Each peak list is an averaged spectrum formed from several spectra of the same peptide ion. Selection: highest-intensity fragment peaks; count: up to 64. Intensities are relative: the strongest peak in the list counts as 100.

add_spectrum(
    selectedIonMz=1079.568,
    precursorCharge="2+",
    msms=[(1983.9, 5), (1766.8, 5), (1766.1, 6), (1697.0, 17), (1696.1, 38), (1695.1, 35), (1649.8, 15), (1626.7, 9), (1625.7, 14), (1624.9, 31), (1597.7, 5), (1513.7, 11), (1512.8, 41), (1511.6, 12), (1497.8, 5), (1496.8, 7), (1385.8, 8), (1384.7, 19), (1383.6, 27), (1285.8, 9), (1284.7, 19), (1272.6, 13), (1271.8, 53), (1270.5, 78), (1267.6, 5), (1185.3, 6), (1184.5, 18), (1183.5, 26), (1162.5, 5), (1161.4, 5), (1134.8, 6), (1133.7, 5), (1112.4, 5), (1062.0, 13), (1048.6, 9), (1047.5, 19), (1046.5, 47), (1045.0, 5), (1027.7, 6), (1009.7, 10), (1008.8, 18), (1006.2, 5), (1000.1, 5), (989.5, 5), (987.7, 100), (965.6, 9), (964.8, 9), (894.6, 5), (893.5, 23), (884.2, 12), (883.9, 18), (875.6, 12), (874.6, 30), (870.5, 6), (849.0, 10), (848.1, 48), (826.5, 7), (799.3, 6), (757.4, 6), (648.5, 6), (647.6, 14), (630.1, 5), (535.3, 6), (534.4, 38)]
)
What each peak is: y4 = 534.4, y5 +L = 647.6, y7 +QV = 874.6, y8 +D = 989.5, y9 +G = 1046.5, y10 +H = 1183.5, y11 +S = 1270.5, y12 +I = 1383.6, y13 +L = 1496.8, y15 +PT = 1695.1, y15++ = 848.1, y16 +A = 1766.1, y16++ = 883.9, y18++ +SY = 1008.8, b11 = 1112.4, b13 +GD = 1284.7, b15 +QV = 1511.6, b16 +L = 1624.9, b19 +PYV = 1983.9, b8-H2O = 757.4, b9-H2O = 870.5, y4 13C = 535.3, y5 13C = 648.5, y7 13C = 875.6, y9 13C = 1047.5, y10 13C = 1184.5, b13 13C = 1285.8, y12 13C = 1384.7, y13 13C = 1497.8, y15 13C = 1696.1
Best match: AASYAPTLISHGDQVLPYVR, 0.99
Cleavages seen: 13 of 19; Source protein: Transcriptional regulatory protein BaeR (baeR, P69228); Location: 32-51; Protein's organism: Escherichia coli; Order not fixed by the main ion series: S3-Y4, P6-T7, Q14-V15, P17-V19

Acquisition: Origin (species): Escherichia coli. Which fragmentation method? CID. Fragment tolerance: 0.5 m/z.